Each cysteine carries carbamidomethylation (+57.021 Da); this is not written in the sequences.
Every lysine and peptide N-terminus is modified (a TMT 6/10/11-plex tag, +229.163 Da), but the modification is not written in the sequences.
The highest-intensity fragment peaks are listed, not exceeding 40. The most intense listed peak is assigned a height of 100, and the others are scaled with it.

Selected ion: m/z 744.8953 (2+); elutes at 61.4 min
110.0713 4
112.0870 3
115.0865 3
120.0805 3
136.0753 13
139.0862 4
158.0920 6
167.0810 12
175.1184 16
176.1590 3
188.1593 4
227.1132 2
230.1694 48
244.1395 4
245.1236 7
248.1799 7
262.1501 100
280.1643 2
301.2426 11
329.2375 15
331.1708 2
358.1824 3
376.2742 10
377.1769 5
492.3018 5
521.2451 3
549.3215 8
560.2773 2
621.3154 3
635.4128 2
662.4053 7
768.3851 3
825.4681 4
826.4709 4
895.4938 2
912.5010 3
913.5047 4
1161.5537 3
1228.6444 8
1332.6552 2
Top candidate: VYGLYSVTN[Deamidated]SR
Match confidence: near certain, 99%
Mods: deamidation on N9
Theoretical neutral mass: 1487.7823 Da
Error: -4.2 ppm
Matched intensity: 73%
Bond coverage: 9 of 10
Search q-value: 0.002
From protein: Tyrosine-protein phosphatase non-receptor type 6 (Ptpn6, P29351)
Order not shown by the fragments: V7-T8
Peaks accounted for:
| m/z | ion |
|---|---|
| 262.1501 | y(2) |
| 230.1694 | cleaved tag |
| 175.1184 | y(1) |
| 329.2375 | b(1) |
| 136.0753 | imm. Y |
| 301.2426 | a(1) |
| 549.3215 | b(3) |
| 662.4053 | b(4) |
| 245.1236 | y(2)-NH3 |
| 158.0920 | y(1)-NH3 |
| 377.1769 | y(3) |
| 492.3018 | b(2) |
| 244.1395 | y(2)-H2O |
| 825.4681 | b(5) |
| 112.0870 | imm. R-NH3 |
| 912.5010 | b(6) |

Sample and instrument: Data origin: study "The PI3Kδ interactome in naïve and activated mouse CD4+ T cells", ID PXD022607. This sample is of Mus musculus origin. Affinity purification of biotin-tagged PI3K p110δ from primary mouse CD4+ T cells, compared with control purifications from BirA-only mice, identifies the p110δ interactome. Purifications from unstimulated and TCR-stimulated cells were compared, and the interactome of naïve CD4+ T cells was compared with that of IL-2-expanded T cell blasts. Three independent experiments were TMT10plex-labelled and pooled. Sample conditions: material: CD4+ T cell blasts; extract: streptavidin affinity purification; mixed: p110δ-AviTag vs control pull-down, unstimulated vs TCR-stimulated. Protein digestion was performed with trypsin. Peptides were fragmented with HCD and the spectra were recorded on Q Exactive Plus.